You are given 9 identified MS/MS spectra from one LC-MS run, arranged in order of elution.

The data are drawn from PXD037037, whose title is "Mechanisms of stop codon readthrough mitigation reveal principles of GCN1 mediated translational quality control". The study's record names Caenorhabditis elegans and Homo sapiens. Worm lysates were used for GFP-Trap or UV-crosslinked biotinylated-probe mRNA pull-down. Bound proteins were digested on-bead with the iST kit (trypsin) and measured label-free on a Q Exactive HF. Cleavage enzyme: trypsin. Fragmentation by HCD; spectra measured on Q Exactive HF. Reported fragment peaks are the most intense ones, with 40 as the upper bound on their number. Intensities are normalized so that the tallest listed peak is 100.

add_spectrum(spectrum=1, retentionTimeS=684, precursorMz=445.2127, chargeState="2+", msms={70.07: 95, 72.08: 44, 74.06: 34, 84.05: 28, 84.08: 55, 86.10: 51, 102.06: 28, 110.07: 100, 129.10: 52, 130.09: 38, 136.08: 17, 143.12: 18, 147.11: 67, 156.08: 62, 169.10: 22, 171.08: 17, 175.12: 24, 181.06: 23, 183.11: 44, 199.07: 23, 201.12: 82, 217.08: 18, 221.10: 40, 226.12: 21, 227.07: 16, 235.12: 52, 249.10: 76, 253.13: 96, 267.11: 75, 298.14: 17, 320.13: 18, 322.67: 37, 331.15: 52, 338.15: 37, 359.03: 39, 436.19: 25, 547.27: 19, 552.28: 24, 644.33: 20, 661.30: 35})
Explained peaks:
y(1) 156.08
y(2) 253.13
y(5) 552.28
b(2) 267.11
b(3) 338.15
y(2)-18 235.12
b(2)-18 249.10
b(3)-18 320.13
a(1) 102.06
immonium P 70.07
immonium T 74.06
immonium E-18 84.05
immonium H 110.07
Shortlist:
#1 EHAPTTPH - 98%
Modified residues: none
Elemental formula: C38H56N12O13
Calculated monoisotopic mass: 888.4090 Da
Error: +2.1 ppm
Intensity explained: 44%
Backbone bonds with an ion: 4 of 7
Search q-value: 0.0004
Order not shown by the fragments: E1-H2, P4-T6

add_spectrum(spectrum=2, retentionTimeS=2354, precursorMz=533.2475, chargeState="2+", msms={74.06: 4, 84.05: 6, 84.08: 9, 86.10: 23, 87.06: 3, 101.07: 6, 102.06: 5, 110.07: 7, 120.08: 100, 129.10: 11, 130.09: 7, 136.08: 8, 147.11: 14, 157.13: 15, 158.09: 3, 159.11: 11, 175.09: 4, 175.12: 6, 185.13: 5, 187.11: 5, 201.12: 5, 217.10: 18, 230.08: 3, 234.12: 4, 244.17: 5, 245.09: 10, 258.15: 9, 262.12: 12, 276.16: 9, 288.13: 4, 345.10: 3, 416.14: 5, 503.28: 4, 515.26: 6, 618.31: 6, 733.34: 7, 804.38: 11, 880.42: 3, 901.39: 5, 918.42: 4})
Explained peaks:
y(1) 147.11
y(2) 276.16
y(4) 503.28
y(5) 618.31
y(6) 733.34
y(7) 804.38
y(8) 918.42
b(2) 262.12
y(1)-18 129.10
y(1)-17 130.09
y(2)-18 258.15
y(8)-17 901.39
b(2)-17 245.09
a(2) 234.12
int DN 230.08
int DDN 345.10
int NADD 416.14
immonium E-18 84.05
immonium K-17 84.08
immonium L/I 86.10
immonium N 87.06
immonium E 102.06
immonium F 120.08
Shortlist:
#1 FNADDNIEK - 99%
Modified residues: none
Elemental formula: C45H68N12O18
Calculated monoisotopic mass: 1064.4775 Da
Error: +2.8 ppm
Intensity explained: 70%
Backbone bonds with an ion: 7 of 8
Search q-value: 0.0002
Order not shown by the fragments: N6-I7

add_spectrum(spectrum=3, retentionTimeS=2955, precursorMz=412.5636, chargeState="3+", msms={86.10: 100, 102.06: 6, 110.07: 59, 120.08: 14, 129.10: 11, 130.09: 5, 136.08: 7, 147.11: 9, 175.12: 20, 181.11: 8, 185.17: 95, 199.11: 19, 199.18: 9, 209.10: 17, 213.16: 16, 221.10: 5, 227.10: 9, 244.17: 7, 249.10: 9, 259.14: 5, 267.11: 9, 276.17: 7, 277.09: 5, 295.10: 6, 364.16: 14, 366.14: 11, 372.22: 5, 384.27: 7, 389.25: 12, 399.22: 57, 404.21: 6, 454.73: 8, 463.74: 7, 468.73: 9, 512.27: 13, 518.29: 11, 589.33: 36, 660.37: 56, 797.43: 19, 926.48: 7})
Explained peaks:
y(1) 175.12
y(2) 276.17
y(3) 389.25
y(4) 518.29
y(5) 589.33
y(6) 660.37
y(7) 797.43
y(7)^2+ 399.22
y(8) 926.48
y(8)^2+ 463.74
y(9)^2+ 512.27
b(2) 213.16
y(2)-17 259.14
y(3)-17 372.22
y(8)-18^2+ 454.73
a(2) 185.17
int HA-28 181.11
int PE-28 199.11
int HA 209.10
int PE 227.10
int EH-18 249.10
int EH 267.11
int PEH 364.16
immonium L/I 86.10
immonium E 102.06
immonium H 110.07
Shortlist:
#1 LVPEHAAELTR - 99%
Modified residues: none
Elemental formula: C54H90N16O17
Calculated monoisotopic mass: 1234.6670 Da
Error: +1.6 ppm
Intensity explained: 85%
Backbone bonds with an ion: 9 of 10
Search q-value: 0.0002
Order not shown by the fragments: L1-V2

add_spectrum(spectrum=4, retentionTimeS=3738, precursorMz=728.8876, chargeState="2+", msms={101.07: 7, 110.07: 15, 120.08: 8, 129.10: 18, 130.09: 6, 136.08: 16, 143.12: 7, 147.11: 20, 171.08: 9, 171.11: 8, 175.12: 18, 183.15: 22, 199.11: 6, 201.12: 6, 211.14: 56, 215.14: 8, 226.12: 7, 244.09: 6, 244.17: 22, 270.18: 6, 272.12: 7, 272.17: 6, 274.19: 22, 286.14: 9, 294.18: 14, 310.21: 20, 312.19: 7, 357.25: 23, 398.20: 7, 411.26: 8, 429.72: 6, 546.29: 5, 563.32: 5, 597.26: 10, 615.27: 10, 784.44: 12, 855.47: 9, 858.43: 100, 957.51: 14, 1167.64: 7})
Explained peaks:
y(1) 147.11
y(2) 244.17
y(6) 546.29
y(10) 858.43
y(10)^2+ 429.72
y(11) 957.51
y(13) 1167.64
y(1)-18 129.10
y(1)-17 130.09
b(2)-18 171.08
b(3)-18 272.12
int STP 286.14
int TPL-18 294.18
int PLV 310.21
int TPL 312.19
int TPLV 411.26
Shortlist:
#1 TSTPLVPSGASGSAPK - 90%
Modified residues: none
Elemental formula: C62H105N17O23
Calculated monoisotopic mass: 1455.7569 Da
Error: +2.6 ppm
Intensity explained: 48%
Backbone bonds with an ion: 6 of 15
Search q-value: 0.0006
Order not shown by the fragments: T1-T3, P4-L5, P7-A10, S11-A14

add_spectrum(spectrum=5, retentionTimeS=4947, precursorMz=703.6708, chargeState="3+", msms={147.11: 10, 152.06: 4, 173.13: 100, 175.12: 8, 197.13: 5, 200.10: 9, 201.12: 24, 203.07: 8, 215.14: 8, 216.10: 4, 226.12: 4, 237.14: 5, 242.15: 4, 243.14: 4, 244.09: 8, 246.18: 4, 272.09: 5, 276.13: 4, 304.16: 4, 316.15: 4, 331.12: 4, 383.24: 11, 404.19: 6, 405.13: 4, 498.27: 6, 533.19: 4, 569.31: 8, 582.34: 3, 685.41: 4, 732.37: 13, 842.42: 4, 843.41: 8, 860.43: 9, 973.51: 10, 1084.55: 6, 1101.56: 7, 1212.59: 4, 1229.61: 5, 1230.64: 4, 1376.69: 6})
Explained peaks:
y(1) 147.11
y(2) 246.18
y(3) 383.24
y(4) 498.27
y(5) 569.31
y(6) 732.37
y(7) 860.43
y(8) 973.51
y(9) 1101.56
y(11) 1376.69
b(2) 201.12
b(3) 316.15
y(7)-18 842.42
y(7)-17 843.41
y(9)-17 1084.55
y(10)-17 1212.59
a(2) 173.13
int DS 203.07
int DQ-28 216.10
int HV 237.14
int QI 242.15
int DQ 244.09
int SDQ 331.12
int QFQ 404.19
int DSSD 405.13
Shortlist:
#1 TVDSSDQFQQIQYADHVK - 99%
Modified residues: none
Elemental formula: C91H137N25O33
Calculated monoisotopic mass: 2107.9811 Da
Error: +4.5 ppm
Intensity explained: 79%
Backbone bonds with an ion: 12 of 17
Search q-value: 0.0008
Order not shown by the fragments: T1-V2, S4-Q7, F8-Q9

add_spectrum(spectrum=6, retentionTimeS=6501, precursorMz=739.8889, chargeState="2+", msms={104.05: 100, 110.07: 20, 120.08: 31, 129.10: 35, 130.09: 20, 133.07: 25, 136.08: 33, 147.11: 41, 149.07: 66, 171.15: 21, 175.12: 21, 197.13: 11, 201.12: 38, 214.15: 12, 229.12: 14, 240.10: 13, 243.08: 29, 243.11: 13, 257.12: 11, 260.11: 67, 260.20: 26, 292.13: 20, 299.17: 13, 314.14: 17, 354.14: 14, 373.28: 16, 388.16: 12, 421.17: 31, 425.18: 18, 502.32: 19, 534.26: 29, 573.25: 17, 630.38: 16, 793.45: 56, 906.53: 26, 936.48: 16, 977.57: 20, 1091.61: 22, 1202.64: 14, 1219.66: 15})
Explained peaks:
y(1) 147.11
y(2) 260.20
y(3) 373.28
y(4) 502.32
y(5) 630.38
y(6) 793.45
y(7) 906.53
y(8) 977.57
y(9) 1091.61
y(10) 1219.66
b(2) 260.11
b(3) 388.16
b(5) 573.25
y(1)-18 129.10
y(1)-17 130.09
y(10)-17 1202.64
b(2)-17 243.08
int QN 243.11
int QQ 257.12
int YQ 292.13
int NAI 299.17
int QNA 314.14
int YQE 421.17
int IYQE 534.26
immonium M 104.05
immonium Y 136.08
Shortlist:
#1 MQQNAIYQEIIK - 99%
Modified residues: none
Elemental formula: C65H107N17O20S
Calculated monoisotopic mass: 1477.7599 Da
Error: +2.3 ppm
Intensity explained: 69%
Backbone bonds with an ion: 10 of 11
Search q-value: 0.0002
Order not shown by the fragments: M1-Q2

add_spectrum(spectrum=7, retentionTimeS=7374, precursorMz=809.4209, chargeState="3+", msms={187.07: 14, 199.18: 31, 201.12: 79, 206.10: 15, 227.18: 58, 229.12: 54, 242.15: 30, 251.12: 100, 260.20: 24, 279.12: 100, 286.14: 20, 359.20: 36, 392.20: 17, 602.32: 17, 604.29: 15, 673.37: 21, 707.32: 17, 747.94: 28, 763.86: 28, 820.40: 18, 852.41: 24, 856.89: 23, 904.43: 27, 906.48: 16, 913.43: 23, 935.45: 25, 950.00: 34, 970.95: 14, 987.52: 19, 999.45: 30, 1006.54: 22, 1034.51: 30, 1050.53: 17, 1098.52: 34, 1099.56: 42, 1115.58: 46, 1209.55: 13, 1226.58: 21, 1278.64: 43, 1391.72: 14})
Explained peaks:
y(2) 260.20
y(13)^2+ 747.94
y(16)^2+ 906.48
y(17)^2+ 950.00
y(18)^2+ 1006.54
y(20)^2+ 1099.56
b(2) 229.12
b(3) 286.14
b(18)^2+ 970.95
a(2) 201.12
Shortlist:
#1 VEGELSSDDHGRDILSTELLIK - 90%
Modified residues: none
Elemental formula: C103H172N28O39
Calculated monoisotopic mass: 2425.2336 Da
Error: +3.0 ppm
Intensity explained: 27%
Backbone bonds with an ion: 8 of 21
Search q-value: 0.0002
Order not shown by the fragments: V1-E2, S7-D9, H10-E18, I21-K22
Further peaks fit a co-eluting peptide: MFIQVM[Oxidation]TFEQAEK [z=2] - b(2) 279.12, b(3) 392.20, y(5) 604.29, y(7) 852.41, y(8) 999.45, y(9) 1098.52, y(10) 1226.58

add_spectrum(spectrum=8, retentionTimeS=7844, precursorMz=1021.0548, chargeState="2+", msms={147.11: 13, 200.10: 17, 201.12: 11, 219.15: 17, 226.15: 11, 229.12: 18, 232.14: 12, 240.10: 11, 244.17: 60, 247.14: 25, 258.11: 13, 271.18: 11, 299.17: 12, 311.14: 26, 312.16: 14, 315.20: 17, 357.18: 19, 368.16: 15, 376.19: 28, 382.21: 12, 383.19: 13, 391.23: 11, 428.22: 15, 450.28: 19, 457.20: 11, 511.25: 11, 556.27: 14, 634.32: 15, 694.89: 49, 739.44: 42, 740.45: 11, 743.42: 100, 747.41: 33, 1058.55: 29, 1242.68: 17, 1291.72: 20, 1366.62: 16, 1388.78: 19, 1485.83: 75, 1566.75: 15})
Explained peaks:
y(1) 147.11
y(2) 244.17
y(3) 315.20
y(7) 739.44
y(12) 1291.72
y(13) 1388.78
y(13)^2+ 694.89
y(14) 1485.83
y(14)^2+ 743.42
b(2) 229.12
b(3) 357.18
b(4) 428.22
b(6) 556.27
y(2)-18 226.15
a(2) 201.12
int QA 200.10
int EQ-18 240.10
int EQ 258.11
int PVD 312.16
int PPPV 391.23
int PPPVNE 634.32
Shortlist:
#1 VEQAGAPPPVNEIPVDIAPK - 99%
Modified residues: none
Elemental formula: C92H149N23O29
Calculated monoisotopic mass: 2040.0892 Da
Error: +2.9 ppm
Intensity explained: 63%
Backbone bonds with an ion: 10 of 19
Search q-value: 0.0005
Order not shown by the fragments: V1-E2, G5-A6, P9-I13, P14-I17

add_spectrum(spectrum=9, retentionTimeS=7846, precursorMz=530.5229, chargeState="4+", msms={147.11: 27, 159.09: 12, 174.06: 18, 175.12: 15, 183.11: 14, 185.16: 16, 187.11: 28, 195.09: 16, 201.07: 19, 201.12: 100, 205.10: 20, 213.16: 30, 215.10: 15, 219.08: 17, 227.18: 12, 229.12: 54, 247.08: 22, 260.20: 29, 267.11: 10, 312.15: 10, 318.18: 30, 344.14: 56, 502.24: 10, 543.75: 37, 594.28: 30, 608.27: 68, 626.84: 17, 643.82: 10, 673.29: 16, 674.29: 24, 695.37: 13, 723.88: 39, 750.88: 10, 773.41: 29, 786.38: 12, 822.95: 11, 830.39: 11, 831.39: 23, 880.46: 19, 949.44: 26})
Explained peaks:
y(1) 147.11
y(2) 260.20
y(10)^2+ 626.84
y(11)^2+ 695.37
y(12)^2+ 723.88
y(13)^2+ 773.41
y(14)^2+ 822.95
y(15)^2+ 880.46
b(2) 247.08
a(2) 219.08
int PDV 312.15
int DLD 344.14
Shortlist:
#1 MDLDVVGHYSRPDVFQLK - 99%
Modified residues: none
Elemental formula: C95H147N25O28S
Calculated monoisotopic mass: 2118.0568 Da
Error: +2.7 ppm
Intensity explained: 30%
Backbone bonds with an ion: 9 of 17
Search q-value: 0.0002
Order not shown by the fragments: M1-D2, Y9-Q16